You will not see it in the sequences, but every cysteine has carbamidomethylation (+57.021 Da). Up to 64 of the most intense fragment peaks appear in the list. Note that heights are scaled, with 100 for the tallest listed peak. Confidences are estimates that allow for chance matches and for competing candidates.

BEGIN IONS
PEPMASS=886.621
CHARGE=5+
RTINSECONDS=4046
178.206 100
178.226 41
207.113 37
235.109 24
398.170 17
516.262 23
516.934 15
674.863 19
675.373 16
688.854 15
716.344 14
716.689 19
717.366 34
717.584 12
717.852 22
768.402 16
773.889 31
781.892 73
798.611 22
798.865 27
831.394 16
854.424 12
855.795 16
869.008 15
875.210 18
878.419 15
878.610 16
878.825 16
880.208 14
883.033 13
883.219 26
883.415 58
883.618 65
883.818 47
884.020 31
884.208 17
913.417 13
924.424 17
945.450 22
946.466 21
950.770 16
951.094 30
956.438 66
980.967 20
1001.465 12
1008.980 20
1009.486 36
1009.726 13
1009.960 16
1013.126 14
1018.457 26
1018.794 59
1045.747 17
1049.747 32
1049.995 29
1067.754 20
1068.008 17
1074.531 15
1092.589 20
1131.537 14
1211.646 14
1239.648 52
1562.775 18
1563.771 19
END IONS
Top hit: YAYLLRPSQFHGEPCNFSDKEVEDCVTNRPCRTQVR (0.90)
PTMs: only the fixed ones | Formula: C189H290N58O60S3 | Bonds covered: 13 of 35 | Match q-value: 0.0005 | Source protein: Complement component C8 beta chain (C8B, A0A1D5RJJ1) | Protein positions: 86-121 | Organism: Macaca mulatta | Residues whose order the peaks leave open: Y1-A2, L4-Q9, P14-S18, V22-E23, C25-R36
Identified fragments: a(2) at 207.113; b(2) at 235.109; b(3) at 398.170; y(12)+++ at 516.262; b(11)++ at 688.854; y(17)+++ at 716.344; b(12)++ at 717.366; y(12)++ at 773.889; b(13)++ at 781.892; y(13)++ at 831.394; p-H2O^5 at 883.033; p-NH3^5 at 883.219; p-NH3^5 13C at 883.415; p-NH3^5 13C2 at 883.618; p-NH3^5 13C3 at 883.818; y(15)++ at 945.450; y(23)+++ at 956.438; y(16)-NH3++ at 1001.465; y(16)++ at 1009.960; y(25)+++ at 1018.457; y(25)+++ 13C at 1018.794; b(9) at 1092.589; y(18)++ at 1131.537; b(10) at 1239.648; b(13) at 1562.775; b(13) 13C at 1563.771

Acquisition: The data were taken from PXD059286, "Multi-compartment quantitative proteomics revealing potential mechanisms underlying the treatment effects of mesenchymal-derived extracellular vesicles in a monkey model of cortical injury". The sample under study is from Macaca mulatta. Conditions of this sample: material: depleted plasma; health: cortical injury of primary motor cortex; time: 14 days after injury (before second infusion). Digestion protease: trypsin. Instrument: Orbitrap Fusion Lumos, HCD.